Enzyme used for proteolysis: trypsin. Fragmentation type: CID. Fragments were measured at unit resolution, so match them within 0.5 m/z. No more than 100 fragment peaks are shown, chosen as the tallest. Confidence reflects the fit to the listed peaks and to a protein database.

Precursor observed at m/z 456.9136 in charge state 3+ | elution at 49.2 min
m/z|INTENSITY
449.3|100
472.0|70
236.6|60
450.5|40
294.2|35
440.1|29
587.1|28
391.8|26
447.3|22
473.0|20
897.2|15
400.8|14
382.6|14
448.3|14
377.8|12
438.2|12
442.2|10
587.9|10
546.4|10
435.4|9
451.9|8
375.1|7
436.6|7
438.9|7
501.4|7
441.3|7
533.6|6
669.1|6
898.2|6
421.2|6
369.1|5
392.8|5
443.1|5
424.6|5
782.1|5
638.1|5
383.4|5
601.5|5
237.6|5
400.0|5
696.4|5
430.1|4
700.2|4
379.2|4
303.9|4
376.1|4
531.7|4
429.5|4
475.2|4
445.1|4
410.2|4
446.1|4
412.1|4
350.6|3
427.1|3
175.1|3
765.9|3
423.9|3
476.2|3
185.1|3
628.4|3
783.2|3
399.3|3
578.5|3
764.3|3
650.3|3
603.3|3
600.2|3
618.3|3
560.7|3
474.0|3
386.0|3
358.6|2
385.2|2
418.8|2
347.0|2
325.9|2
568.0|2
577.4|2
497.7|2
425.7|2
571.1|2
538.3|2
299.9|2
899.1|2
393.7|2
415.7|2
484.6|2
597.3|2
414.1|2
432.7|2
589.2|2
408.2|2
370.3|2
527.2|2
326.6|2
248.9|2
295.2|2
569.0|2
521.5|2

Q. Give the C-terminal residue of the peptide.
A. R, arginine.

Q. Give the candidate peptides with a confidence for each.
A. AVHLFTLDPAER (confident, 99%)

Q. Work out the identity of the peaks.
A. y2 +ER at 303.9, y3 +A at 375.1, y4 +P at 472.0, y4²⁺ at 236.6, y5 +D at 587.1, y5²⁺ at 294.2, y6 +L at 700.2, b4 at 421.2, b6 +FT at 669.1, b7²⁺ +L at 391.8, b8 +D at 897.2, b8²⁺ at 449.3, b7-H2O²⁺ at 382.6, b8-H2O²⁺ at 440.1, parent-H2O³⁺ at 450.5, y4 13C at 473.0, y5 13C at 587.9, b8 13C at 898.2

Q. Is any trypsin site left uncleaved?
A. There are none.

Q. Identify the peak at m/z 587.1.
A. The peak at m/z 587.1 is assigned to y5, which represents the last 5 residues (DPAER), charge 1+.

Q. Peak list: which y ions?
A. y2, y3, y4, y5 and y6.